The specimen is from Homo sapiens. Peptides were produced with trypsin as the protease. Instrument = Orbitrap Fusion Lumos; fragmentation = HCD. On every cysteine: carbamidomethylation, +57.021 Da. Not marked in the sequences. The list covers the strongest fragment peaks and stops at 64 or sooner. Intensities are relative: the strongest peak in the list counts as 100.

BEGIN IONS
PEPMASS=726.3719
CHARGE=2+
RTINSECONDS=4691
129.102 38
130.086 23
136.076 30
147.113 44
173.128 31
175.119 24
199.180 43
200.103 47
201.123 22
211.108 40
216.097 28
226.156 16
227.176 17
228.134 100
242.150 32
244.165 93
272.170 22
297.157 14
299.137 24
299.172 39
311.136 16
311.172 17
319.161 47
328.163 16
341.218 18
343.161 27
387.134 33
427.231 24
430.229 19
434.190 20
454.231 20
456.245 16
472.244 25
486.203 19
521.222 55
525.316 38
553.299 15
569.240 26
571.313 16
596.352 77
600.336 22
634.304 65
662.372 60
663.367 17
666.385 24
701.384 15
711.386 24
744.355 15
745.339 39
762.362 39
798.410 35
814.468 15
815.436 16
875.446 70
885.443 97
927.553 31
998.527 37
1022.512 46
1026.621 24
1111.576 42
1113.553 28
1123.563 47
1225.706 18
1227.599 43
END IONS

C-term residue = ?
K, lysine.

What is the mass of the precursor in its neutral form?
1450.729 Da, the result of (m/z minus 1.00728) times 2.

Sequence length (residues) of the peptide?
Length: 13 residues.

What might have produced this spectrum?
LSQTFLQLSDGDK
Confidence in the match: 99%

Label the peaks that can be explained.
129.102 is y1-H2O | 130.086 is y1-NH3 | 147.113 is y1 | 173.128 is a2 | 201.123 is b2 | 311.172 is b3-H2O | 319.161 is y3 | 430.229 is b4 | 434.190 is y4 | 521.222 is y5 | 634.304 is y6 | 744.355 is y7-H2O | 745.339 is y7-NH3 | 762.362 is y7 | 875.446 is y8 | 1022.512 is y9 | 1123.563 is y10

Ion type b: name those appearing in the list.
b2 and b4.